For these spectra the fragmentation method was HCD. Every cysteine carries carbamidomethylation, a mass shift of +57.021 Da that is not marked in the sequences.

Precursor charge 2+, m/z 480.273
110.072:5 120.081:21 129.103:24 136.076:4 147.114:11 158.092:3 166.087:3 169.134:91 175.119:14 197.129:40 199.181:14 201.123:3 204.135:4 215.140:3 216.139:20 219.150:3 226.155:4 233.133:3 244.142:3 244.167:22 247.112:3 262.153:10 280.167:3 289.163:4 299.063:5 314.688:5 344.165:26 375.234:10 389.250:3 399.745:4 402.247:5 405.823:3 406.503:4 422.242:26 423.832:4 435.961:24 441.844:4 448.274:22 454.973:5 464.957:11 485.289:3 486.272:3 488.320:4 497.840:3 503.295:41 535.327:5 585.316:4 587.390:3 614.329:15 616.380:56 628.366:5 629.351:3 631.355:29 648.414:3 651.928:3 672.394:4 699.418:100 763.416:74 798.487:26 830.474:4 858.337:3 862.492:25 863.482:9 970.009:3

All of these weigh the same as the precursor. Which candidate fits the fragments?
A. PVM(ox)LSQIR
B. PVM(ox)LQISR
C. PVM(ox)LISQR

B, peptide PVM(ox)LQISR. Matches (b and y ions) = 7 for A, 9 for B and 7 for C.

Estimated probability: 0.99
Peak labels: [(175.119, "y1"), (262.153, "y2"), (375.234, "y3"), (503.295, "y4"), (616.380, "y5"), (763.416, "y6"), (862.492, "y7"), (197.129, "b2"), (344.165, "b3"), (158.092, "y1-NH3"), (244.142, "y2-H2O"), (485.289, "y4-H2O"), (486.272, "y4-NH3"), (699.418, "y6-CH4SO"), (798.487, "y7-CH4SO"), (280.167, "b3-CH4SO"), (169.134, "a2"), (448.274, "prec-CH4SO^2"), (201.123, "IS internal"), (247.112, "VM(ox) internal")]